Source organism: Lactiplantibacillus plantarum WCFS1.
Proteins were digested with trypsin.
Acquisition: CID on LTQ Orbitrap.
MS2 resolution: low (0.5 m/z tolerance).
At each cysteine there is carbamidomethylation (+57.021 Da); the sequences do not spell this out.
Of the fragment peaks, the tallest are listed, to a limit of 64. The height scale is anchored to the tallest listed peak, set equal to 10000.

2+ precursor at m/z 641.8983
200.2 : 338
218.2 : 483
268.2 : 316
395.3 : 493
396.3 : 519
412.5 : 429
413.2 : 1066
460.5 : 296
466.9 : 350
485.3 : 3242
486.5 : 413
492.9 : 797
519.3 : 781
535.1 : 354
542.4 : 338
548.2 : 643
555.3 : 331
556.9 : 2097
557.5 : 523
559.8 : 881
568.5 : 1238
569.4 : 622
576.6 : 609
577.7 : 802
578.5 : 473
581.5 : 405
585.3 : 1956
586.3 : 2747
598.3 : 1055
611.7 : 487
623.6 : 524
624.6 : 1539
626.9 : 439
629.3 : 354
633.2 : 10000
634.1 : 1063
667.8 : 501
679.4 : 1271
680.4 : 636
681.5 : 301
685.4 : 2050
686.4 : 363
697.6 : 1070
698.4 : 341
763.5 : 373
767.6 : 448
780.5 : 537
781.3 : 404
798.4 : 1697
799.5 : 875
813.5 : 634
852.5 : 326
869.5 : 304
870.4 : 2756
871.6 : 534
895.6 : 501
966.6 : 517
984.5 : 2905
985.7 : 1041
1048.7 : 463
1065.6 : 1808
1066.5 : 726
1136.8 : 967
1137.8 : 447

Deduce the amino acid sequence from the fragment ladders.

Precursor at m/z 641.8983 and 2+, hence neutral mass 1281.782 Da.

y ladder as read from the C-terminus, with water plus a proton (19.018) as the base:
y2 218.2: +199.2 = maybe A + K/Q; order not shown
y? 485.3: +267.1 = residues left unassigned
y? 586.3: +101.0 = T
y? 685.4: +99.1 = V
y? 813.5: +128.1 = K/Q
y? 870.4: +56.9 = G
y? 984.5: +114.1 = N
Delta (MH+ - last y): 298.3 = residues left unassigned

b series, N-terminal end first, starting from the mass of a proton (1.007):
b? 413.2: +412.2 = residues left unassigned
b? 598.3: +185.1 = maybe A + N, or G + K/Q; order not shown
b? 798.4: +200.1 = maybe A + E, or L/I + S, or T + V; order not shown
b? 895.6: +97.2 = P
b? 1065.6: +170.0 = maybe A + V, or G + L/I; order not shown
b? 1136.8: +71.2 = A
The last b ion falls 128.0 short of MH+ minus water, which corresponds to K/Q

Reading, N- to C-terminus: <gap 298.3>NG(K/Q)VTP<gap 170.0>A(K/Q) (unresolved stretches are given as masses).

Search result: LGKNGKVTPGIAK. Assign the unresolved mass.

298.3 = LGK (calculated 298.200)
170.0 = GI (calculated 170.106)
Whole peptide: calculated 1281.777 Da, measured 1281.782.

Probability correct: 99%
Peaks accounted for:
mz,ion
218.2,y2
485.3,y5
586.3,y6
685.4,y7
813.5,y8
870.4,y9
984.5,y10
492.9,y10²⁺
556.9,y11²⁺
585.3,y12²⁺
413.2,b4
598.3,b6
798.4,b8
895.6,b9
1065.6,b11
1136.8,b12
200.2,y2-H2O
852.5,y9-H2O
966.6,y10-H2O
395.3,b4-H2O
396.3,b4-NH3
679.4,b7-H2O
780.5,b8-H2O
1048.7,b11-NH3
633.2,precursor-H2O²⁺
486.5,y5 iso1
686.4,y7 iso1
799.5,b8 iso1
871.6,y9 iso1
985.7,y10 iso1
1066.5,b11 iso1
1137.8,b12 iso1